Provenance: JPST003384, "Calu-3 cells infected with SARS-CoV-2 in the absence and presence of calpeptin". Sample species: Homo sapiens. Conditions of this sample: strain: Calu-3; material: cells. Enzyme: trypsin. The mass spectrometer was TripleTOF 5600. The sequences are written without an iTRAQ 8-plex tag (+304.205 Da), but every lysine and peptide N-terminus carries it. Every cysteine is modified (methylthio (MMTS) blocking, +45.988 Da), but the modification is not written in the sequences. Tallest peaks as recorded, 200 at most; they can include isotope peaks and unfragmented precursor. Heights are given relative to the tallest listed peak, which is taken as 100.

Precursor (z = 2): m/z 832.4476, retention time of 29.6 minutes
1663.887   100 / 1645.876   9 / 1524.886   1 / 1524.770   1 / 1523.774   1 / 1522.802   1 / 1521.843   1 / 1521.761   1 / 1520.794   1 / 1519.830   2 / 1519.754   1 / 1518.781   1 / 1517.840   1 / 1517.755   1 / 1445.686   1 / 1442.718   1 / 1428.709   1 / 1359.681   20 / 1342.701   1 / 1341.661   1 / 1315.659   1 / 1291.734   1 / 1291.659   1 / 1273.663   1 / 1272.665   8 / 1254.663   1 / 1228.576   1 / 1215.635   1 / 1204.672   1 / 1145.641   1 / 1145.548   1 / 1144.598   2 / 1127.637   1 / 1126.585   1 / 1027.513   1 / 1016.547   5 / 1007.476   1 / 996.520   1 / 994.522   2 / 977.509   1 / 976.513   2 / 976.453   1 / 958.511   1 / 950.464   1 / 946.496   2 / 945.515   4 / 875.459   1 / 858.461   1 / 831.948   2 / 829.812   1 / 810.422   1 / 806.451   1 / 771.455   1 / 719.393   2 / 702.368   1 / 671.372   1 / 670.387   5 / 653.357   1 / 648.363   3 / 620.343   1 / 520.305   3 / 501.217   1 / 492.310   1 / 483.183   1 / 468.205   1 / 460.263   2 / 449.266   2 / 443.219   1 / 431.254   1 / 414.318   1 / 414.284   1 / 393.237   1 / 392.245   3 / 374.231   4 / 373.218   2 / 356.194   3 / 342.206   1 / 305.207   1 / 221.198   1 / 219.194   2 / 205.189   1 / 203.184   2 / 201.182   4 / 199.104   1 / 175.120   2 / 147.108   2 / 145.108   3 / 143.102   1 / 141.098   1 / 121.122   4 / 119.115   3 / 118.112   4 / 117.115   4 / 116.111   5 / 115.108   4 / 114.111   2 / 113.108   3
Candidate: SGAQASSTPLSPTR (0.99)
Modifications: only the fixed ones; Molecular formula: C62[13C]7H118N21[15N]O25; Precursor mass error: -2.2 ppm; Protein match: Prelamin-A/C (LMNA, P02545); Residues: 12-25; Protein's organism: Homo sapiens; Observed mass: 1662.881 Da; Order not fixed by the main ion series: S7-T8, P9-L10, P12-T13
Peak identities: 175.12 y1, 373.22 y3, 670.39 y6, 858.46 y8, 945.52 y9, 1016.55 y10, 1144.60 y11, 1215.64 y12, 1272.67 y13, 392.25 b1, 449.27 b2, 520.31 b3, 648.36 b4, 719.39 b5, 994.52 b8, 1204.67 b10, 1291.66 b11, 356.19 y3-NH3, 443.22 y4-NH3, 653.36 y6-NH3, 1126.59 y11-H2O, 1254.66 y13-H2O, 431.25 b2-H2O, 702.37 b5-NH3, 875.46 b7-H2O, 976.51 b8-H2O, 492.31 a3, 1663.89 precursor, 113.11 tag reporter, 114.11 tag reporter, 115.11 tag reporter, 116.11 tag reporter, 117.12 tag reporter, 118.11 tag reporter, 119.12 tag reporter, 121.12 tag reporter, 977.51 b8-H2O iso1, 1273.66 y13 iso1